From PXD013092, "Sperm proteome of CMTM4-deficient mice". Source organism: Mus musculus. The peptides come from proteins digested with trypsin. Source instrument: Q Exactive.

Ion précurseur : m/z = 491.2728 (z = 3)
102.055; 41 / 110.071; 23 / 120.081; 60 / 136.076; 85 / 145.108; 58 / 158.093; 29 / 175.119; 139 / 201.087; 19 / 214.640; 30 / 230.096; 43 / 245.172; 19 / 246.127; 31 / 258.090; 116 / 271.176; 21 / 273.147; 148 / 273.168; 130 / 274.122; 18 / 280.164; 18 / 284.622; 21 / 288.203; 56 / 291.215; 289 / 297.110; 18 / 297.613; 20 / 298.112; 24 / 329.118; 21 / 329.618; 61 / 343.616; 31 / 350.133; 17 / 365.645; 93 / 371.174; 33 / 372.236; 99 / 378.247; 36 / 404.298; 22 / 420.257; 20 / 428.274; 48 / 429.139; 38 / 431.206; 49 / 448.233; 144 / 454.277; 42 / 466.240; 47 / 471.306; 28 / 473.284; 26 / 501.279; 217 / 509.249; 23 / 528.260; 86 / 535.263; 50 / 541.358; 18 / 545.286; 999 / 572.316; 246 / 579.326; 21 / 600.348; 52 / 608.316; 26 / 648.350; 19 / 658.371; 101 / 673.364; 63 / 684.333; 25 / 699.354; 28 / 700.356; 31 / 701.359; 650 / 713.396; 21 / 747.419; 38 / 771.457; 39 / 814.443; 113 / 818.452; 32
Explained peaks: y1 +R = 175.119; y2 +L = 288.203; y3 +C[Carbamidomethyl] = 448.233; y4 +P = 545.286; y4²⁺ = 273.147; y5 +L = 658.371; y6 +L = 771.457; b1 +[iTRAQ4plex]-Q = 273.168; b2 +V = 372.236; b3 +E = 501.279; b4 +A = 572.316; b5 +E = 701.359; b6 +L = 814.443; y1-NH3 = 158.093; y2-NH3 = 271.176; y3-NH3 = 431.206; y4-NH3 = 528.260; b5-NH3 = 684.333; a1 = 245.172; a3 = 473.284; a5 = 673.364; int. EA = 201.087; int. PC[Carbamidomethyl]-CO = 230.096; int. C[Carbamidomethyl]L-CO = 246.127; int. PC[Carbamidomethyl] = 258.090; int. C[Carbamidomethyl]L = 274.122; int. LPC[Carbamidomethyl] = 371.174; imm(E) = 102.055; tag ion = 145.108
Rank 1: [iTRAQ4plex]-QVEAELLPC[Carbamidomethyl]LR 99%
Modifications: an iTRAQ 4-plex tag on the N-terminus and carbamidomethylation on C9; Chemical formula: C61[13C]3H110N17[15N]O19S; Theoretical neutral mass: 1470.7986 Da; Precursor error: -1.4 ppm; Protein match: Aflatoxin B1 aldehyde reductase member 2 (Akr7a2, Q8CG76); Location: 214-224